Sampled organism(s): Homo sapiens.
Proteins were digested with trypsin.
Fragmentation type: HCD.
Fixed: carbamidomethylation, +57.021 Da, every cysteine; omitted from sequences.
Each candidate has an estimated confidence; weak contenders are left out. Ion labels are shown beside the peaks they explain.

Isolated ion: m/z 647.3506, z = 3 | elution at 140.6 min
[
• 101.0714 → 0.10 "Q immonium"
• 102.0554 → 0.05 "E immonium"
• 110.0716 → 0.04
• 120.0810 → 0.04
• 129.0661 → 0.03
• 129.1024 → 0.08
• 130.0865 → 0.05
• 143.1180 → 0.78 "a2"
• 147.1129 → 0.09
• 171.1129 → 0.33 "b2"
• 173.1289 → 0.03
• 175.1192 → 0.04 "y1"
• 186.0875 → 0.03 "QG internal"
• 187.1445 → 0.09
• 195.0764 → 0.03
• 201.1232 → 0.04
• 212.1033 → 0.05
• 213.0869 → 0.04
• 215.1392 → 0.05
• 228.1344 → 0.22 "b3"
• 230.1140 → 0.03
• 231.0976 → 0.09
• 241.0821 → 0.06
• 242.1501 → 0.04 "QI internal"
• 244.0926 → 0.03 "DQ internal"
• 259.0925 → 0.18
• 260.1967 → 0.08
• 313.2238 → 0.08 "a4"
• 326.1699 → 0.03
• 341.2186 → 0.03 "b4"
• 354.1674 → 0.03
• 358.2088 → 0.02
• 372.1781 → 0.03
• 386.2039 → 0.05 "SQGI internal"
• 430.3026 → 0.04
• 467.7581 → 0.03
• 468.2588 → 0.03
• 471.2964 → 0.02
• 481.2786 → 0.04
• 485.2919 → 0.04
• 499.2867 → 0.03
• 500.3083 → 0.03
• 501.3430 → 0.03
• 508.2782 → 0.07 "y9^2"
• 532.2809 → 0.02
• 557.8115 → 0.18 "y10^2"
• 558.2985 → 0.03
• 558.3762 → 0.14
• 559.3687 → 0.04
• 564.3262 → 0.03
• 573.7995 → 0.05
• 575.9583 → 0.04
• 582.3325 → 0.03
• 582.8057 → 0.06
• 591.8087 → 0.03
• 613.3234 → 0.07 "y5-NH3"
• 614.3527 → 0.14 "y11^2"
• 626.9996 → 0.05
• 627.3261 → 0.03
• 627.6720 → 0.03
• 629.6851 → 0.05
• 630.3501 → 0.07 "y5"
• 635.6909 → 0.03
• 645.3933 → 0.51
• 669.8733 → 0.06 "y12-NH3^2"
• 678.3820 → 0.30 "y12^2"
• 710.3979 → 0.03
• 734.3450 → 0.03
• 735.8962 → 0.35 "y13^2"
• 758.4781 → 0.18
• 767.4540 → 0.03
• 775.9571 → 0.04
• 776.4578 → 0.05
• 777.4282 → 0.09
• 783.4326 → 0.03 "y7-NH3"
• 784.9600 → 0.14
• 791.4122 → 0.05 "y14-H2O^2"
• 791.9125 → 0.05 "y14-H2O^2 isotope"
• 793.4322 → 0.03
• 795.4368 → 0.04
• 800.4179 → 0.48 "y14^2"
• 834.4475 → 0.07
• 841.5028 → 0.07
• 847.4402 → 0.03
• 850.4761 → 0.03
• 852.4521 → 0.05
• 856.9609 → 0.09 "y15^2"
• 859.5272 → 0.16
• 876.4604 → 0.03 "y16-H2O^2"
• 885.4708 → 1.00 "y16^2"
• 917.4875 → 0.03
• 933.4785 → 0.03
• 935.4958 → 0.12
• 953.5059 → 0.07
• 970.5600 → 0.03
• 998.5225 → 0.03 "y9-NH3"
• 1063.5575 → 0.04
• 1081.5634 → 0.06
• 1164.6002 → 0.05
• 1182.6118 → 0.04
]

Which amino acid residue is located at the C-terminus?
Arginine (R).

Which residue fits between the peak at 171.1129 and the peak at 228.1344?
Here the gap is 57.0215, a match for glycine (G) with its residue mass of 57.0215.

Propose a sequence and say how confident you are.
AVGLEDQIVSQGIPMRAR (prob. 99%)

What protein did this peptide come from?
Kynurenine 3-monooxygenase (KMO, O15229), residues 68 to 85.

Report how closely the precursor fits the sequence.
The calculated value is m/z 647.3509, and the resulting error is -0.5 ppm.